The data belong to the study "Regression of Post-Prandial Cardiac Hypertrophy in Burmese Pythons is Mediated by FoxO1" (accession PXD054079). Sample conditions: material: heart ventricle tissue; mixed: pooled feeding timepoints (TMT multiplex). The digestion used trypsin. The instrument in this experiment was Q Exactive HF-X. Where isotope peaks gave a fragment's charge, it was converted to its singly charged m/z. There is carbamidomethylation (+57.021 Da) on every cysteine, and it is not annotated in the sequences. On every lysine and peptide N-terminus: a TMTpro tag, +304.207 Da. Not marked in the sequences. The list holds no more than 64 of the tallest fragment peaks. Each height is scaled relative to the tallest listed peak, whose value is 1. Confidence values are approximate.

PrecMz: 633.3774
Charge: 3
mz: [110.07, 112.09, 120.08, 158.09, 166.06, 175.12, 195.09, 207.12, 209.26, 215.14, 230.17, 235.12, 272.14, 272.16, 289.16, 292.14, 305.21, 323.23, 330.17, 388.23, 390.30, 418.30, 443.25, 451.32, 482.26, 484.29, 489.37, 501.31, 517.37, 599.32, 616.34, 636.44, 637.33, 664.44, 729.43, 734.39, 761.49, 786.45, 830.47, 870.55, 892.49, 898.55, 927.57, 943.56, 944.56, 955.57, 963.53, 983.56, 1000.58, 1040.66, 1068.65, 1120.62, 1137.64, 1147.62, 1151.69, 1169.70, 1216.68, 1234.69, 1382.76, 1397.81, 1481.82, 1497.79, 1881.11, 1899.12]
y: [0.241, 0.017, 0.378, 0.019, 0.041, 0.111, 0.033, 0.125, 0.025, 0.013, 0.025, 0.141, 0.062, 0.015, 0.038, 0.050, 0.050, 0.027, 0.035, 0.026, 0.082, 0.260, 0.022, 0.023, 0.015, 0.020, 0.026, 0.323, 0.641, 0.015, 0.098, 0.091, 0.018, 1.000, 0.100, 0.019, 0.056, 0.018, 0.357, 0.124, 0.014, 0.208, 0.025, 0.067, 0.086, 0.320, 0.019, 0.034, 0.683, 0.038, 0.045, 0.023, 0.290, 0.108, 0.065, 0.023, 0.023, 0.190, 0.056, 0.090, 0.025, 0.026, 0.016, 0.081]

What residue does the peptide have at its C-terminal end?
That is arginine (R).

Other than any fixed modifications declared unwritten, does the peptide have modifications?
No modification to report.

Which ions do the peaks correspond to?
110.07 is immonium H; 112.09 is immonium R-NH3; 120.08 is immonium F; 158.09 is y1-NH3; 175.12 is y1; 195.09 is int. HG; 207.12 is int. PH-CO; 215.14 is int. IT; 235.12 is int. PH; 272.14 is y2-NH3; 272.16 is int. GIT; 289.16 is y2; 292.14 is int. PHG; 305.21 is cleaved tag; 330.17 is int. TLD; 388.23 is y3; 390.30 is a1; 418.30 is b1; 443.25 is int. ITLD; 484.29 is y4-NH3; 489.37 is a2; 501.31 is y4; 517.37 is b2; 599.32 is y5-NH3; 616.34 is y5; 636.44 is a3; 664.44 is b3; 729.43 is y6; 761.49 is b4; 830.47 is y7; 870.55 is a5; 898.55 is b5; 927.57 is a6; 943.56 is y8; 955.57 is b6; 983.56 is y9-NH3; 1000.58 is y9; 1040.66 is a7; 1068.65 is b7; 1120.62 is y10-NH3; 1137.64 is y10; 1151.69 is b8-H2O; 1169.70 is b8; 1216.68 is y11-H2O; 1234.69 is y11; 1397.81 is b10

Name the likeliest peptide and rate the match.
{"IVFPHGITLDLVNR": 0.99}